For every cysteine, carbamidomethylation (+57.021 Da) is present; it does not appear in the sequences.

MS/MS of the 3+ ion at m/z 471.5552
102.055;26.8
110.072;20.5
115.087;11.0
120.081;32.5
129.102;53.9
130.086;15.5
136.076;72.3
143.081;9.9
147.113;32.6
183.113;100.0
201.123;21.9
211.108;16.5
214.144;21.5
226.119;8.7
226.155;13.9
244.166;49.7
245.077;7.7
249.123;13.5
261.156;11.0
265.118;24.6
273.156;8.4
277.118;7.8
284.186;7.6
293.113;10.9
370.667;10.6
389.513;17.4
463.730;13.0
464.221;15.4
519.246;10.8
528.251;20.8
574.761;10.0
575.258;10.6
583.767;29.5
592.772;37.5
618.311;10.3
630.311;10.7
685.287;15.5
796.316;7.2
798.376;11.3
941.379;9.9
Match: EVEEEERHMPK 0.99
Modified residues: none
Theoretical neutral mass: 1411.6402 Da
Intensity explained: 43%
Bonds covered: 5 of 10
Protein match: Biorientation of chromosomes in cell division protein 1-like 1 (BOD1L1, Q8NFC6)
Species: Homo sapiens
Stretches of unproven order: E1-V2, E5-M9
What each peak is: a(1) = 102.055; immonium H = 110.072; y(1)-18 = 129.102; y(1)-17 = 130.086; y(1) = 147.113; a(2) = 201.123; b(2)-18 = 211.108; y(2)-18 = 226.155; y(2) = 244.166; y(7)^2+ = 463.730; y(8)-18^2+ = 519.246; y(8)^2+ = 528.251; y(9)-18^2+ = 583.767; y(9)^2+ = 592.772

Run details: Source organism: Homo sapiens. Experimental condition: material: colorectal tissue, microdissected cells (FFPE); clinical group: cancer. Digestion of the proteins employed trypsin. The fragmentation method was HCD.